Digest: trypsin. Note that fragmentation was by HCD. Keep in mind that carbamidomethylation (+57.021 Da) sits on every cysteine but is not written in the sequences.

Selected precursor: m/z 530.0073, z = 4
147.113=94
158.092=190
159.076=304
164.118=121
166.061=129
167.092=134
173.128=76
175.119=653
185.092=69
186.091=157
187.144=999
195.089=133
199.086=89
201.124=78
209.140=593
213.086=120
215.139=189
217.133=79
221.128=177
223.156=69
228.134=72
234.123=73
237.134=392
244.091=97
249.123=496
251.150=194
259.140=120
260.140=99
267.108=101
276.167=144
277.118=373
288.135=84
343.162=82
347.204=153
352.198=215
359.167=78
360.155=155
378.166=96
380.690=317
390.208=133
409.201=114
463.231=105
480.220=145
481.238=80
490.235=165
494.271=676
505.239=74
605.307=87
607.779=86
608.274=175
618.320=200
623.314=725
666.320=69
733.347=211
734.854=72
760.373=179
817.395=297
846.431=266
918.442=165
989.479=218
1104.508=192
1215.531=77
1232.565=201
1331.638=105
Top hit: GTFETIHVQDATGHEFATR
Estimated probability: 99%
Mods: none; Theoretical neutral mass: 2115.9974 Da; Precursor mass error: +1.3 ppm; Backbone bonds with an ion: 14 of 18; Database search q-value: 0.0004; Neutral mass: 2116.000 Da; Residues the ladder does not order: G1-T2, F3-I6
Peak identities: 158.092 y1-NH3; 159.076 b2; 167.092 internal GH-CO; 175.119 y1; 187.144 internal TI-CO; 195.089 internal GH; 209.140 internal HV-CO; 215.139 internal TI; 221.128 internal TF-CO; 223.156 internal IH-CO; 228.134 internal VQ; 237.134 internal HV; 244.091 internal QD; 249.123 internal TF; 251.150 internal IH; 259.140 y2-NH3; 267.108 internal HE; 276.167 y2; 277.118 internal FE; 288.135 b3-H2O; 343.162 internal VQD; 347.204 y3; 352.198 internal TIH; 360.155 internal TFE-H2O; 378.166 internal TFE; 380.690 y6(2+); 409.201 y7(2+); 480.220 internal HVQD; 481.238 internal ETIH; 490.235 y13(3+); 494.271 y4; 605.307 y5-H2O; 607.779 y11-H2O(2+); 608.274 y11-NH3(2+); 623.314 y5; 666.320 y12(2+); 734.854 y13(2+); 760.373 y6; 817.395 y7; 918.442 y8; 989.479 y9; 1104.508 y10; 1215.531 y11-NH3; 1232.565 y11; 1331.638 y12